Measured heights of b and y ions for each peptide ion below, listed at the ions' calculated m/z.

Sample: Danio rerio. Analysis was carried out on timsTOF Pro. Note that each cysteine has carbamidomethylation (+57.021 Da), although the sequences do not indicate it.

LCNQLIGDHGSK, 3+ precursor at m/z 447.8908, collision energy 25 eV
428.225 (100) [y4],
600.274 (58) [y6],
526.253 (51) [b9++],
614.791 (37) [y11++],
291.166 (36) [y3],
477.754 (36) [y9++],
713.358 (34) [y7],
516.224 (33) [b4],
543.252 (29) [y5],
534.775 (25) [y10++],
598.280 (25) [b11++],
274.122 (22) [b2],
826.442 (15) [y8],
954.500 (15) [y9],
388.165 (14) [b3],
629.308 (8) [b5]

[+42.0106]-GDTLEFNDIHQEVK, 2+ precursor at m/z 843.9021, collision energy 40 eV
640.341 (100) [y5],
558.241 (95) [b5],
429.198 (68) [b4],
503.282 (64) [y4],
868.452 (56) [y7],
753.425 (54) [y6],
982.495 (44) [y8],
705.309 (42) [b6],
316.114 (37) [b3],
215.066 (33) [b2],
375.224 (27) [y3],
246.181 (25) [y2],
819.352 (25) [b7],
1258.606 (23) [y10],
1472.738 (21) [y12],
1129.564 (18) [y9],
934.379 (15) [b8],
1184.522 (15) [b10],
1371.690 (15) [y11],
1312.580 (6) [b11]

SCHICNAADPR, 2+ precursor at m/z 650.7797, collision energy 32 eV
272.172 (100) [y2],
385.129 (57) [b3],
1029.388 (45) [b9],
643.316 (35) [y6],
843.324 (35) [b7],
772.286 (31) [b6],
658.244 (29) [b5],
916.431 (28) [y8],
803.346 (26) [y7],
914.361 (24) [b8],
498.213 (22) [b4],
458.236 (21) [y4],
529.273 (12) [y5],
387.199 (5) [y3],
1053.489 (5) [y9]

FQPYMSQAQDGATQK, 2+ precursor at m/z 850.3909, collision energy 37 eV
1424.647 (100) [y13],
1253.526 (94) [b11],
536.250 (85) [b4],
667.291 (80) [b5],
818.400 (74) [y8],
1033.491 (71) [y10],
882.381 (54) [b7],
373.187 (52) [b3],
376.219 (43) [y3],
953.419 (43) [b8],
276.134 (42) [b2],
946.459 (42) [y9],
747.363 (39) [y7],
1164.531 (39) [y11],
504.278 (29) [y5],
754.323 (29) [b6],
1327.595 (16) [y12],
619.305 (13) [y6]

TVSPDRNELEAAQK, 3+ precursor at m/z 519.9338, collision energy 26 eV
679.339 (100) [y12++],
635.823 (27) [y11++],
529.783 (20) [y9++],
417.246 (14) [y4],
546.288 (12) [y5],
587.297 (12) [y10++],
899.422 (11) [b8],
656.336 (11) [b6],
385.208 (10) [b4],
728.873 (9) [y13++],
450.215 (9) [b8++],
288.155 (8) [b3],
1012.506 (8) [b9],
1212.585 (8) [b11],
346.208 (7) [y3],
642.315 (7) [b12++],
902.458 (7) [y8],
1058.559 (6) [y9],
788.415 (5) [y7],
201.123 (5) [b2],
659.372 (5) [y6],
275.171 (2) [y2]

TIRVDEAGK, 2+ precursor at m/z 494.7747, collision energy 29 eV
714.378 (100) [b6],
585.336 (81) [b5],
842.437 (43) [b8],
785.415 (43) [b7],
371.240 (16) [b3],
470.309 (16) [b4],
519.241 (12) [y5],
275.171 (11) [y3],
404.214 (9) [y4],
618.309 (9) [y6],
774.410 (8) [y7],
887.495 (7) [y8],
204.134 (5) [y2],
215.139 (5) [b2]

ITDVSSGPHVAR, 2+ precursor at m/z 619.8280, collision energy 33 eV
429.234 (100) [b4],
810.422 (39) [y8],
330.166 (33) [b3],
1125.565 (26) [y11],
636.358 (26) [y6],
723.390 (24) [y7],
579.336 (19) [y5],
909.490 (14) [y9],
757.373 (9) [b8],
1024.517 (6) [y10]

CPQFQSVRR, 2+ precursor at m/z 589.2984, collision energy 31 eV
792.448 (100) [y6],
386.149 (69) [b3],
645.379 (37) [y5],
258.091 (22) [b2],
430.288 (21) [y3],
331.220 (19) [y2],
517.320 (18) [y4],
533.218 (16) [b4],
1003.478 (12) [b8],
1017.559 (9) [y8],
920.506 (8) [y7],
748.308 (8) [b6],
661.276 (5) [b5]

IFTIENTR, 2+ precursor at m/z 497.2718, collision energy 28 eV
733.384 (100) [y6],
519.252 (56) [y4],
880.452 (55) [y7],
276.167 (37) [y2],
632.336 (33) [y5],
362.207 (27) [b3],
261.160 (12) [b2],
390.210 (12) [y3]